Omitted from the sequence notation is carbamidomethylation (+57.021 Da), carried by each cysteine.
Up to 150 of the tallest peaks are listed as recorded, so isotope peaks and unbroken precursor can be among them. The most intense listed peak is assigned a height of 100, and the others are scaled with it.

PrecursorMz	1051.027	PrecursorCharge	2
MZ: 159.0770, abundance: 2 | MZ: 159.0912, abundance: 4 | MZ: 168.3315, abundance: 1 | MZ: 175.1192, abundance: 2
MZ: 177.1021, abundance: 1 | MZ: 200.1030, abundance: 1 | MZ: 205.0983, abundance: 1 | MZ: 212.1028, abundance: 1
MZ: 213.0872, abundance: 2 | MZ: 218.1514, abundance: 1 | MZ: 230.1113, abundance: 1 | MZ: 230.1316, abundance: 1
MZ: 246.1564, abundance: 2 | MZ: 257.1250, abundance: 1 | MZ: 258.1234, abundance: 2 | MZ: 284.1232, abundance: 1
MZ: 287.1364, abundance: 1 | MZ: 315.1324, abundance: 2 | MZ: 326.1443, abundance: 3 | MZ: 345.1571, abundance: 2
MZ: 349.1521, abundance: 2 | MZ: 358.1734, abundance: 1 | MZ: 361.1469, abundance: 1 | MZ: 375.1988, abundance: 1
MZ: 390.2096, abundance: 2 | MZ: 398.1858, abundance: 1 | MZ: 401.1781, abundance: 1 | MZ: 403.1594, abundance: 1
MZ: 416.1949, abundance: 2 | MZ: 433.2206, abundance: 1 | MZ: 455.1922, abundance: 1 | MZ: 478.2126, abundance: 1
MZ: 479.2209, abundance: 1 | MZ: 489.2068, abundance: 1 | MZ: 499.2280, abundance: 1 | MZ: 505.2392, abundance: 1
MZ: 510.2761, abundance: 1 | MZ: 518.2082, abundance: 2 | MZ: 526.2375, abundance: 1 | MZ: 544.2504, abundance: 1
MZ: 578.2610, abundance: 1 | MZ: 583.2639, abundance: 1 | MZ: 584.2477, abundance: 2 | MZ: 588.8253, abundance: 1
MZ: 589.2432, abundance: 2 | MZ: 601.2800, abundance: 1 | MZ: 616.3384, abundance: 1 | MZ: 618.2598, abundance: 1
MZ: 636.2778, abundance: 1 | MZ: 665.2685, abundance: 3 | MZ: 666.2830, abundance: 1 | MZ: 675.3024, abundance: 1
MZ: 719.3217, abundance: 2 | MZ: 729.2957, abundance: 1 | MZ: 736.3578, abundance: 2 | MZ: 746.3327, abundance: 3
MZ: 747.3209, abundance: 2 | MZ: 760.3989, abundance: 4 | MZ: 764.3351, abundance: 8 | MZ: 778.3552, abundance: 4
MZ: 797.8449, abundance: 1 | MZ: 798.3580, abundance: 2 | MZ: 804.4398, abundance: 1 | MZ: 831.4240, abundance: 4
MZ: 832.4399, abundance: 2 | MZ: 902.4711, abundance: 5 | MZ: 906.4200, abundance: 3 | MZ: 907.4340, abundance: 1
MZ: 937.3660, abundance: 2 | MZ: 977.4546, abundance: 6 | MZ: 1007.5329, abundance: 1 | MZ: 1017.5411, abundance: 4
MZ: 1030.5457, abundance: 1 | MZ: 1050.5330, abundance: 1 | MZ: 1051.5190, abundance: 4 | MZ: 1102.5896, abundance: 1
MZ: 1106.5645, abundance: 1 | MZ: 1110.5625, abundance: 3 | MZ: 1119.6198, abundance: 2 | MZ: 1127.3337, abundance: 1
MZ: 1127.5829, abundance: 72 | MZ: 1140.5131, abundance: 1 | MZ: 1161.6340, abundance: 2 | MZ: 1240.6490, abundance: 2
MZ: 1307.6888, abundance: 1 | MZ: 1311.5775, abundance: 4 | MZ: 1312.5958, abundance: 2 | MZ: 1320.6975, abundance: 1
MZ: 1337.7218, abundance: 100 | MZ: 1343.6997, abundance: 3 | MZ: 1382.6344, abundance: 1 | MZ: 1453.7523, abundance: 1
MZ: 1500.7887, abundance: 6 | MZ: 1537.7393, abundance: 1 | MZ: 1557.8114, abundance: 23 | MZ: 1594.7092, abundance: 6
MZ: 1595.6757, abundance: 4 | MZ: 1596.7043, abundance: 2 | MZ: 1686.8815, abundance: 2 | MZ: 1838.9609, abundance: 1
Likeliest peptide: WASAQGYPIPQAAGSLQEAR
Certainty: 99%
PTMs: none
Elemental formula: C93H141N27O29
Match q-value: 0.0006
Protein match: ATP-grasp domain-containing protein (HWQ14_13495, A0A7H8UFI1)
Position in protein: 113-132
Organism: Enterobacter cloacae
Residues the ladder does not order: W1-A2, G14-S15, L16-Q17
Annotated peaks:
y1	175.1192
y2	246.1564
y3	375.1988
y5	616.3384
y7	760.3989
y8	831.4240
y9	902.4711
y10	1030.5457
y11	1127.5829
y12	1240.6490
y13	1337.7218
y14	1500.7887
y15	1557.8114
b2	258.1234
b3	345.1571
b4	416.1949
b5	544.2504
b6	601.2800
b7	764.3351
y3-NH3	358.1734
y11-NH3	1110.5625
y13-NH3	1320.6975
b4-H2O	398.1858
b5-H2O	526.2375
b6-H2O	583.2639
b6-NH3	584.2477
b7-H2O	746.3327
b7-NH3	747.3209
a2	230.1316
int AS	159.0770
int AQ	200.1030
int AQG	257.1250
int SAQ	287.1364
int QGY	349.1521
imm. W	159.0912

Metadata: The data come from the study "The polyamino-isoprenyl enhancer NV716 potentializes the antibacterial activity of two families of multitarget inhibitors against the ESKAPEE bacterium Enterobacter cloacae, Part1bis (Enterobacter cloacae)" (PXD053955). Sample origin: Enterobacter cloacae. For digestion, trypsin was used. Instrument = Q Exactive Plus. Fragment m/z values are singly charged equivalents where a charge could be assigned, and as recorded otherwise.